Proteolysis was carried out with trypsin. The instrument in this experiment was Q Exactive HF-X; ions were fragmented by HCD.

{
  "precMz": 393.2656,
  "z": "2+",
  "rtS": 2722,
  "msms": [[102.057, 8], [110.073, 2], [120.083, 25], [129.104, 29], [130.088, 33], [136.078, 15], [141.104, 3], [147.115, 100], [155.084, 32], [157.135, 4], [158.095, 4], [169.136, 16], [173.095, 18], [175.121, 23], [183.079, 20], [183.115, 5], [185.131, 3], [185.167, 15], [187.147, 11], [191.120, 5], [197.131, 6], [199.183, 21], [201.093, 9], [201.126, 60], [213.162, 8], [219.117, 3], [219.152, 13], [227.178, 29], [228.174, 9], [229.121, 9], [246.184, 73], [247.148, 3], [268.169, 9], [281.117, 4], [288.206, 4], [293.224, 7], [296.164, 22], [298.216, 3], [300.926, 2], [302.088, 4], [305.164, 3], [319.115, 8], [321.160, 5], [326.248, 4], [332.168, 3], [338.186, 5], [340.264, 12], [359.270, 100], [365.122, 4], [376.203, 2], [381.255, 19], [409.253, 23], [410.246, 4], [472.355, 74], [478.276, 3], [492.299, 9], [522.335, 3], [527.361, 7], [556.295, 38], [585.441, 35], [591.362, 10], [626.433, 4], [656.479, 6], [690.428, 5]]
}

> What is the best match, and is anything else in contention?
EALLLVK, 0.99

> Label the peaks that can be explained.
a1: 102.057
y1-H2O: 129.104
y1-NH3: 130.088
y1: 147.115
internal-AL-CO: 157.135
a2: 173.095
b2-H2O: 183.079
internal-AL: 185.131
internal-LV-CO: 185.167
internal-LL-CO: 199.183
internal-LV: 213.162
internal-LL: 227.178
y2-H2O: 228.174
y2: 246.184
y5 2+: 293.224
b3-H2O: 296.164
internal-ALL: 298.216
internal-LLV: 326.248
internal-LLL: 340.264
y3: 359.270
b4-H2O: 409.253
y4: 472.355
b5-H2O: 522.335
y5: 585.441
y6: 656.479

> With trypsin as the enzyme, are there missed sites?
The peptide contains none.